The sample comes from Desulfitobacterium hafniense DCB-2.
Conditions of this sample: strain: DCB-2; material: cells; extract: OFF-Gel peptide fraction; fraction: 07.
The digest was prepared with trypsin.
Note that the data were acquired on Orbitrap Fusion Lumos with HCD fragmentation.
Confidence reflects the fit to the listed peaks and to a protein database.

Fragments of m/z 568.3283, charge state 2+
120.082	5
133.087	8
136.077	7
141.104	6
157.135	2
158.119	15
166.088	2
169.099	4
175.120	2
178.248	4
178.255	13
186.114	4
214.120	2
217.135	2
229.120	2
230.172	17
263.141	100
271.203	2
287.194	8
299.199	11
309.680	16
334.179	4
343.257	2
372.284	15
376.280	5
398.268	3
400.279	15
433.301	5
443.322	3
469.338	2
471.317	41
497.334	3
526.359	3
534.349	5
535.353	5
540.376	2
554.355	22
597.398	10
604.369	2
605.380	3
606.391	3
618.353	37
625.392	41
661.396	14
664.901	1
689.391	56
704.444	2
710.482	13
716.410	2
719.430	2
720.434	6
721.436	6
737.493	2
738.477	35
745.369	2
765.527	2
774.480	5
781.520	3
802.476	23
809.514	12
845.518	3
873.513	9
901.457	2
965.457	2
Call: (+229.16)-GIAM(+15.99)ALAPF [confident, 99%]
Modifications: a TMT 6/10/11-plex tag on the N-terminus and oxidation on M4 | Share of listed intensity explained: 72% | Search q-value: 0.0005 | Taxon: Desulfitobacterium hafniense
Peak identities:
120.08,immonium F
141.10,int AP-CO
166.09,y1
169.10,int AP
230.17,intact tag
263.14,y2
287.19,b1
334.18,y3
372.28,a2
400.28,b2
443.32,a3
471.32,b3
554.36,b4-CH4SO
618.35,b4
625.39,b5-CH4SO
661.40,a5
689.39,b5
738.48,b6-CH4SO
774.48,a6
802.48,b6
809.51,b7-CH4SO
845.52,a7
873.51,b7